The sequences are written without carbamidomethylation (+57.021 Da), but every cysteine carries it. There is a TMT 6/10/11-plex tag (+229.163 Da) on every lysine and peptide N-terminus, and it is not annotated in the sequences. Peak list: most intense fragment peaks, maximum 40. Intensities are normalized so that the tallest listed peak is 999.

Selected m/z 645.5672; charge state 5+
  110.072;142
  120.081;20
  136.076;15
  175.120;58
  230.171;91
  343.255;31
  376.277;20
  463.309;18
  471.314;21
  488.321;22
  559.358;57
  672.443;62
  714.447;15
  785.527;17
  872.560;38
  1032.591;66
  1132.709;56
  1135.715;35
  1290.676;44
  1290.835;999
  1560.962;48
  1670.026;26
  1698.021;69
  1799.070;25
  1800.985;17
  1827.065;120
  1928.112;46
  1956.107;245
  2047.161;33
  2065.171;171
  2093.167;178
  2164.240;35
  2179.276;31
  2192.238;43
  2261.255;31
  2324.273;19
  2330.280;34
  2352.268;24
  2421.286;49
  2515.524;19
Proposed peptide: KVGTTEKEHEEHVCSILASLLR
Confidence: very high, 99%
Mods: only the fixed ones; Theoretical neutral mass: 3222.8003 Da; Share of listed intensity explained: 53%; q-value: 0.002; Protein match: Beta-catenin-like protein 1 (CTNNBL1, Q8WYA6); Species: Homo sapiens; Stretches of unproven order: K1-E8, S19-L21
Peak identities:
m/z 1956.107: b11
m/z 2093.167: b12
m/z 2065.171: a12
m/z 110.072: imm(H)
m/z 1827.065: b10
m/z 230.171: intact tag
m/z 1698.021: b9
m/z 1032.591: y9
m/z 672.443: y6
m/z 175.120: y1
m/z 559.358: y5
m/z 2421.286: b15-18
m/z 1560.962: b8
m/z 1928.112: a11
m/z 2192.238: b13
m/z 872.560: y8
m/z 2164.240: a13
m/z 1670.026: a9
m/z 1799.070: a10
m/z 2352.268: b14
m/z 488.321: y4
m/z 2324.273: a14
m/z 785.527: y7

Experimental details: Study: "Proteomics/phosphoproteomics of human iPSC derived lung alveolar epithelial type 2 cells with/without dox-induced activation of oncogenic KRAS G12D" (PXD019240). Sample: Homo sapiens. Recorded for this sample: strain: iPSC line with NKX2-1 GFP and SFTPC tdTomato reporters; material: iPSC-derived alveolar epithelial type 2 cells; genotype: doxycycline-inducible KRAS G12D in AAVS1; extract: whole proteome; tmt mix: doxycycline vs vehicle. Digested with trypsin. Spectrometer: Q Exactive HF-X. Peaks come from MaxQuant's processed lists, in which most multiply charged fragments are given as 1+.